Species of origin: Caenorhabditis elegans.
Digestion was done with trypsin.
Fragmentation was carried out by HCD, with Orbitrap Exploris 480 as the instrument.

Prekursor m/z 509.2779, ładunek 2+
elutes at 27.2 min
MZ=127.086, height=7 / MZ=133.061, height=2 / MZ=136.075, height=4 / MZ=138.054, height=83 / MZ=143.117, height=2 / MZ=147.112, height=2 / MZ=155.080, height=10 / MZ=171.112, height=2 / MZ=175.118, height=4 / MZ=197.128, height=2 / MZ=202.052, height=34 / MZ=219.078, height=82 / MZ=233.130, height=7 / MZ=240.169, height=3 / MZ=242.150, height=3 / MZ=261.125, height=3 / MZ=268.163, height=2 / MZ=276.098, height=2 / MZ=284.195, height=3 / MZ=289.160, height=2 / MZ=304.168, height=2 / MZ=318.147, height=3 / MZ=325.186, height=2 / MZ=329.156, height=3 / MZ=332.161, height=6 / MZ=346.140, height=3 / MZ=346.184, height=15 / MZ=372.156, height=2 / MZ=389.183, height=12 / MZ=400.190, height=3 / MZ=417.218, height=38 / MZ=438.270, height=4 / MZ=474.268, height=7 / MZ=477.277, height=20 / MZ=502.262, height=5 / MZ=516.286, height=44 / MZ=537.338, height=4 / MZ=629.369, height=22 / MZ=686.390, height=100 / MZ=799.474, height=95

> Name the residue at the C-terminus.
R (arginine).

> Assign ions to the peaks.
y1 = 175.118, y3 = 289.160, y4 = 346.184, y5 = 417.218, y6 = 516.286, y7 = 629.369, y8 = 686.390, y9 = 799.474, b2 = 219.078, b3 = 332.161, b4 = 389.183, b5 = 502.262, y4-NH3 = 329.156, y5-NH3 = 400.190, b2-CH4SO = 155.080, b3-CH4SO = 268.163, b4-CH4SO = 325.186, b5-CH4SO = 438.270, b6-CH4SO = 537.338, a3 = 304.168, precursor-CH4SO 2+ = 477.277, int IG-CO = 143.117, int IG = 171.112, int M(ox)I-CO = 233.130, int M(ox)I = 261.125, int IGL = 284.195, int M(ox)IG = 318.147

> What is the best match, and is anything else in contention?
1. AM(ox)IGLVAGGGR, probability 0.99

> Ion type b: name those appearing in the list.
b2, b3, b4 and b5.

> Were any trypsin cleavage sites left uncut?
Missed sites: 0.

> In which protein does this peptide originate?
Large ribosomal subunit protein uL2 (rpl-8, Q9XVF7), residues 164 to 174.